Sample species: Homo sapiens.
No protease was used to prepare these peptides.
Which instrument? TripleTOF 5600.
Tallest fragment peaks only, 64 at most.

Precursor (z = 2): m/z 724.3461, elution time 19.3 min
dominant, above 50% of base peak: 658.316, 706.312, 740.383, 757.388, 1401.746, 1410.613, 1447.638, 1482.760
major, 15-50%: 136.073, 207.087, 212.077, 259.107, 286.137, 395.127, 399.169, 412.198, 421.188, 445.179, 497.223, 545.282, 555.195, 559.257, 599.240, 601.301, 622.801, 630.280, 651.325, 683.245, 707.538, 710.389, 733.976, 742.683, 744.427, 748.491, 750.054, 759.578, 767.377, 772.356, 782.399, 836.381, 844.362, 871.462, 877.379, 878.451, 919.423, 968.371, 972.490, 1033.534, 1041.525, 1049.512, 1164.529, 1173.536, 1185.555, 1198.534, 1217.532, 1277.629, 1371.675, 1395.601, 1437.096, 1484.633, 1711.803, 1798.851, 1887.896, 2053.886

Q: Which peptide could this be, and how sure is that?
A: NPAEFVVNTSNAGAG [98%]

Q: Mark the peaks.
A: 412.20 = b4 | 559.26 = b5 | 658.32 = b6 | 740.38 = b7-NH3 | 757.39 = b7 | 772.36 = y9-H2O | 871.46 = b8 | 972.49 = b9 | 1041.53 = b10-H2O | 1173.54 = b11

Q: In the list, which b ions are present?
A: b4, b5, b6, b7, b8, b9 and b11.

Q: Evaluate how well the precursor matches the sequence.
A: The theoretical value, m/z 724.3442, yields a relative error of +2.6 ppm.